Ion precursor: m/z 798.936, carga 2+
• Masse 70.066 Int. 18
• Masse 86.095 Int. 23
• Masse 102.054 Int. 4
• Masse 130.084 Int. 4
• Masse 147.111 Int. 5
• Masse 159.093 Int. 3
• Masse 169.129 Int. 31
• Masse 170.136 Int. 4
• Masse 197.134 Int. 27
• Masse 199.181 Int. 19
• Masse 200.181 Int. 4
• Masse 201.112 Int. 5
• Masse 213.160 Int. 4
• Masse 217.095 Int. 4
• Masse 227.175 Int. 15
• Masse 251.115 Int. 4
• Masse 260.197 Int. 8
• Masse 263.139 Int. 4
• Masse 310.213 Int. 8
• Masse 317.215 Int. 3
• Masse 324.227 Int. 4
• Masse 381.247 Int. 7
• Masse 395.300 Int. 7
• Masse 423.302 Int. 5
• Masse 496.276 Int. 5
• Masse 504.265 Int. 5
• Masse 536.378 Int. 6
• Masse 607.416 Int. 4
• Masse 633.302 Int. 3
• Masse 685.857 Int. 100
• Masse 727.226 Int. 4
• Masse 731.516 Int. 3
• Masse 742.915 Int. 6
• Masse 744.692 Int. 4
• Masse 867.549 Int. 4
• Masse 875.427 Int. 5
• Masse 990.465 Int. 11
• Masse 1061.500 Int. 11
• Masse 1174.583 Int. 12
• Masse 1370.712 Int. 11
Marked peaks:
y1+	147.111
y2+	260.197
y4+	504.265
y5+	633.302
y7+	875.427
y8+	990.465
y9+	1061.500
y10+	1174.583
y12+	1370.712
y12++	685.857
b2+	227.175
b3+	324.227
b4+	423.302
b5+	536.378
b6+	607.416
y1-NH3+	130.084
a2+	199.181
a4+	395.300
internal-VI	213.160
internal-LPV	310.213
internal-PVIA	381.247
internal-PVIAD	496.276
P immonium	70.066
L/I immonium	86.095
E immonium	102.054
Ranking:
1) LLPVIADEIEDELK [99%]
Mods: none; Formula: C72H121N15O25; Theoretical neutral mass: 1595.8658 Da; Explained intensity: 73%; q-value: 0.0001; From protein: ATP synthase gamma chain (atpG, G4SWW8); Precursor neutral mass: 1595.857 Da

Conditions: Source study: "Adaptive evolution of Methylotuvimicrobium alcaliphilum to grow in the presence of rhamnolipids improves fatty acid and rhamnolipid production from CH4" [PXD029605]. Material from Methylotuvimicrobium alcaliphilum 20Z was analysed. Conditions of this sample: material: cells; medium: Pi medium with methane. The proteins had been digested by trypsin. Which instrument? 6550 iFunnel Q-TOF LC/MS.